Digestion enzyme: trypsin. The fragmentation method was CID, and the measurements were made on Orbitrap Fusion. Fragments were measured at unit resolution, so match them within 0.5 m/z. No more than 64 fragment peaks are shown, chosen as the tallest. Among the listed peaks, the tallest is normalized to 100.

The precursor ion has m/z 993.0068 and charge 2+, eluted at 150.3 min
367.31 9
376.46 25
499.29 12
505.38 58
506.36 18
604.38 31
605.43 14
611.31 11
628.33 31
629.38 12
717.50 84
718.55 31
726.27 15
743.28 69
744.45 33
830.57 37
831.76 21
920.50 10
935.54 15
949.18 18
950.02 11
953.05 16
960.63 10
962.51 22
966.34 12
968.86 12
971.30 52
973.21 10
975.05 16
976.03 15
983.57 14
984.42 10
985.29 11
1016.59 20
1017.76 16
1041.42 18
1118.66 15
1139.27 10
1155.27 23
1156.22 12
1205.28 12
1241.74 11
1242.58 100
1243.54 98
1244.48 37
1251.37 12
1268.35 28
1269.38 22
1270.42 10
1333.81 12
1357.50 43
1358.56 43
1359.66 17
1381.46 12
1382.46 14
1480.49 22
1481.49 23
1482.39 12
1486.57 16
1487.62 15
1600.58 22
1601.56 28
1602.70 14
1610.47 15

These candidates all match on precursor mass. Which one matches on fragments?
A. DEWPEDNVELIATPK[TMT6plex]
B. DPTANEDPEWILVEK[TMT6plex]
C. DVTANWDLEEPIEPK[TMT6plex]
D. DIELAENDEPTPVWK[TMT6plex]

Answer: B (DPTANEDPEWILVEK[TMT6plex]).

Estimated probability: 99%
Peak identities: 1242.58 is y8+ | 1243.54 is y8+ iso1 | 717.50 is y4+ | 743.28 is b7+ | 505.38 is y2+ | 1357.50 is y9+ | 1358.56 is y9+ iso1 | 830.57 is y5+ | 744.45 is b7+ iso1 | 628.33 is b6+ | 604.38 is y3+ | 718.55 is y4+ iso1 | 1268.35 is b11+ | 1601.56 is y11+ iso1 | 376.46 is y1+ | 1481.49 is b13+ iso1 | 1155.27 is b10+ | 1600.58 is y11+ | 1269.38 is b11+ iso1 | 1480.49 is b13+ | 831.76 is y5+ iso1 | 1016.59 is y6+ | 506.36 is y2+ iso1 | 1017.76 is y6+ iso1 | 1486.57 is y10+ | 935.54 is y14++ | 726.27 is b7-NH3+ | 1487.62 is y10+ iso1 | 605.43 is y3+ iso1 | 1156.22 is b10+ iso1 | 629.38 is b6+ iso1 | 499.29 is b5+ | 1381.46 is b12+ | 1251.37 is b11-NH3+ | 611.31 is b6-NH3+ | 367.31 is b4-H2O+